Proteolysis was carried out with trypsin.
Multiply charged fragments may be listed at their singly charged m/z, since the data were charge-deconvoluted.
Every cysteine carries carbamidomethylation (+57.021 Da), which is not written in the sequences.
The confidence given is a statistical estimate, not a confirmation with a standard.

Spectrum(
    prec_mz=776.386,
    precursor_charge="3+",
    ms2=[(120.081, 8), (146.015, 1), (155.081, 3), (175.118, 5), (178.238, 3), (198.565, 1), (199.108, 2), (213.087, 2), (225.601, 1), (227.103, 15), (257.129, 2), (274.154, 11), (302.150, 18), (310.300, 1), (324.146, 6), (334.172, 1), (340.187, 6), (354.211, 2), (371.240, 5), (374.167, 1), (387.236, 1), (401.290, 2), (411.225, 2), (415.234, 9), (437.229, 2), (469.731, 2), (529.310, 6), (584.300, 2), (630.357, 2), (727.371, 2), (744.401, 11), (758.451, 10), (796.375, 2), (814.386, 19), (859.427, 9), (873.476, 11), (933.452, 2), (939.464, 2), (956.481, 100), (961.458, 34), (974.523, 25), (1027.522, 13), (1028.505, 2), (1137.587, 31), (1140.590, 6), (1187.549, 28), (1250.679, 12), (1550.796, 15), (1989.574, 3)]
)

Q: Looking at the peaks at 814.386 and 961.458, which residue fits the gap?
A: The gap amounts to 147.072; the matching residue is phenylalanine (F) at residue mass 147.068.

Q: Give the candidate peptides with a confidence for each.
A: HWLFTEFPELAPDNTSAPVR
Estimated probability: 0.99
Other possibilities: n/a

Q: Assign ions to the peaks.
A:
y1 175.118
y3 371.240
y5 529.310
y6 630.357
y7 744.401
y8 859.427
y9 956.481
y10 1027.522
b2 324.146
b3 437.229
b4 584.300
b6 814.386
b7 961.458
b9 1187.549
y3-17 354.211
y7-17 727.371
b5-18^2 334.172
b6-18 796.375
int PE-28 199.108
int PD 213.087
int PE 227.103
int PEL 340.187
int NTSA 374.167
int PELA 411.225
imm. F 120.081

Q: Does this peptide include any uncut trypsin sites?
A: Missed sites: 0.